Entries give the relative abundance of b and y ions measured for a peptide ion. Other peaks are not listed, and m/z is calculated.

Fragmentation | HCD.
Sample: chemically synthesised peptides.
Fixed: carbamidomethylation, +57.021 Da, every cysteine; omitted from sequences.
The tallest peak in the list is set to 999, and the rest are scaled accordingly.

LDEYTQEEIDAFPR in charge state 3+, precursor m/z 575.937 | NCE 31
175.119 233 y1
210.124 29 y3(2+)
229.118 399 b2
272.172 313 y2
303.156 36 y5(2+)
358.161 297 b3
359.698 25 y6(2+)
419.240 304 y3
490.277 495 y4
521.224 80 b4
603.293 31 y10(2+)
605.304 999 y5
622.272 87 b5
718.388 300 y6
750.330 50 b6
847.431 83 y7
879.373 91 b7
976.473 88 y8
1008.416 32 b8
1104.532 11 y9
1121.500 3 b9
1205.580 8 y10
1551.685 3 b13

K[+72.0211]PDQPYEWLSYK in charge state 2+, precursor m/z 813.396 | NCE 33
147.113 620 y1
298.176 298 b2
310.176 203 y2
397.208 537 y3
413.203 352 b3
413.211 352 y6(2+)
510.292 201 y4
541.262 449 b4
543.269 81 y8(2+)
696.372 265 y5
713.338 187 y11(2+)
825.414 142 y6
930.420 146 b7
988.477 175 y7
1085.530 999 y8
1116.500 116 b8
1213.589 121 y9
1229.584 77 b9
1328.616 213 y10
1425.668 273 y11

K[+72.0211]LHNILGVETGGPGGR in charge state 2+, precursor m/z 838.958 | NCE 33
175.119 149 y1
314.207 73 b2
386.215 53 y4
443.236 49 y5
451.266 465 b3
500.258 71 y6
500.265 71 y11(2+)
565.309 365 b4
601.305 233 y7
678.393 301 b5
682.357 392 y14(2+)
730.348 290 y8
791.477 107 b6
829.416 125 y9
848.499 48 b7
886.438 906 y10
947.567 73 b8
999.522 999 y11
1112.606 440 y12
1226.649 719 y13
1363.708 181 y14

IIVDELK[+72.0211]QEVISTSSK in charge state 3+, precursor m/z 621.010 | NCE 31
147.113 95 y1
161.092 14 y3(2+)
227.175 753 b2
234.145 179 y2
255.132 9 y5(2+)
311.674 31 y6(2+)
321.177 263 y3
326.244 72 b3
361.208 18 y7(2+)
422.225 265 y4
441.271 77 b4
442.260 154 b7(2+)
489.759 15 y9(2+)
506.290 11 b8(2+)
509.257 876 y5
570.313 398 b5
570.811 31 b9(2+)
589.817 81 y10(2+)
620.345 33 b10(2+)
622.341 999 y6
646.359 15 y11(2+)
683.397 180 b6
710.880 20 y12(2+)
720.403 10 b12(2+)
721.409 554 y7
814.443 19 b14(2+)
817.928 4 y14(2+)
850.452 511 y8
874.470 1 y15(2+)
883.513 75 b7
978.510 453 y9
1011.572 32 b8
1140.615 72 b9
1178.626 84 y10
1239.683 5 b10
1291.710 5 y11
1420.753 3 y12
1535.780 4 y13

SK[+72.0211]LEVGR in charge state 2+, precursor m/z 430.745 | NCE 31
175.119 120 y1
232.140 143 y2
287.171 1 y5(2+)
288.155 431 b2
331.209 162 y3
387.229 71 y6(2+)
401.239 79 b3
460.251 373 y4
530.282 40 b4
573.336 999 y5
773.452 13 y6